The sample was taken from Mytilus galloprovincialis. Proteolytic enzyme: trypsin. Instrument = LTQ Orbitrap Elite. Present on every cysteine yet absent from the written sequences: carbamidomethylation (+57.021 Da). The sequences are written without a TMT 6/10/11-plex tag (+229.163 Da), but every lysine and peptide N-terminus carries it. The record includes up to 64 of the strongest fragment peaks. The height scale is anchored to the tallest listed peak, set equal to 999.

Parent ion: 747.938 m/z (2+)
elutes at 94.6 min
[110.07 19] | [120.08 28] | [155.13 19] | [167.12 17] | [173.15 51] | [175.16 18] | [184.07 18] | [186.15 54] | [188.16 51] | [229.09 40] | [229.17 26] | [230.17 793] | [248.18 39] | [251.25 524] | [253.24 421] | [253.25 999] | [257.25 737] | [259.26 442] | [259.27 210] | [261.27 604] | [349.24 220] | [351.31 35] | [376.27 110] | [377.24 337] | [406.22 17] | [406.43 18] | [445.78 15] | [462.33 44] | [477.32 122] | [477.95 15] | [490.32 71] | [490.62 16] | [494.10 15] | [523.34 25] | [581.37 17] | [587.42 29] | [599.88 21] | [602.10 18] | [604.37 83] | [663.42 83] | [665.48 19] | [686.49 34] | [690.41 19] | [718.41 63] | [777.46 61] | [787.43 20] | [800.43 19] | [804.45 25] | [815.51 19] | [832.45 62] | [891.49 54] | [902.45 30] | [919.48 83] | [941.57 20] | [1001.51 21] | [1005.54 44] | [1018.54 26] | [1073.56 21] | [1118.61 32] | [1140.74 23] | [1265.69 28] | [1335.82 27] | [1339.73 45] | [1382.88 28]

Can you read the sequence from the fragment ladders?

For precursor m/z 747.938 and charge 2+: neutral mass 1493.861 Da.

y ladder as read from the C-terminus, with water plus a proton (19.018) as the base:
y1 376.27: +357.25 = K(+229.16)
y2 477.32: +101.05 = T
y4 663.42: +186.10 = a gap consistent with S + V
y5 777.46: +114.04 = N
y7 1005.54: +228.08 = a gap consistent with M + P, or N + N
Gap from the last y ion to MH+: 489.33 = a gap consistent with F + L/I, after taking off the terminal +229.16

From the N-terminus, the b series, with one proton (1.007) as its origin:
b1 377.24: +376.23 = F with the terminal +229.16
b2 490.32: +113.08 = L/I
b3 604.37: +114.05 = N
b4 718.41: +114.04 = N
b5 832.45: +114.04 = N
b6 919.48: +87.03 = S
b7 1018.54: +99.06 = V
Last b ion to MH+ minus water: 458.32 = a gap consistent with K(+229.16) + T

The matched sequence, FINNNSVTK, has a theoretical mass of 1493.861 Da. The steps do not tell L from I, so the letters chosen there are not shown by the ladders.

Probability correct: 99%
Fragment assignments: imm. F at 120.08, cleaved tag at 230.17, a1 at 349.24, y1 at 376.27, b1 at 377.24, a2 at 462.33, y2 at 477.32, b2 at 490.32, b3 at 604.37, y4 at 663.42, a4 at 690.41, b4 at 718.41, y5 at 777.46, a5 at 804.45, b5 at 832.45, a6 at 891.49, b6-NH3 at 902.45, b6 at 919.48, y7 at 1005.54, b7 at 1018.54